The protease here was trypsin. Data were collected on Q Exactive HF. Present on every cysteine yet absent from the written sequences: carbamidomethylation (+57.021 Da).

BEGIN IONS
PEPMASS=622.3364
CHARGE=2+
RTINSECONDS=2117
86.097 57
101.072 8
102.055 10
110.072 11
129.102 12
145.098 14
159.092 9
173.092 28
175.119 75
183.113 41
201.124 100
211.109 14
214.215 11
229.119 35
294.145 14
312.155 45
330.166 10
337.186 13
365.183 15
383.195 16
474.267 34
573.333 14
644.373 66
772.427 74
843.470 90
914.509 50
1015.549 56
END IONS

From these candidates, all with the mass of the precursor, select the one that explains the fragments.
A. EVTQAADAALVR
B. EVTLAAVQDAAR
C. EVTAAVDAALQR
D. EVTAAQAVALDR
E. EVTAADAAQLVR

EVTAAQAVALDR, choice D. b and y ions matched: 6 for A, 5 for B, 8 for C, 10 for D and 7 for E.

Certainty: secure
Assigned peaks:
- imm(L/I), 86.097
- imm(Q), 101.072
- a1, 102.055
- TA-CO internal, 145.098
- TA internal, 173.092
- y1, 175.119
- a2, 201.124
- b2-H2O, 211.109
- b2, 229.119
- b3-H2O, 312.155
- b3, 330.166
- b4-H2O, 383.195
- y4, 474.267
- y5, 573.333
- y6, 644.373
- y7, 772.427
- y8, 843.470
- y9, 914.509
- y10, 1015.549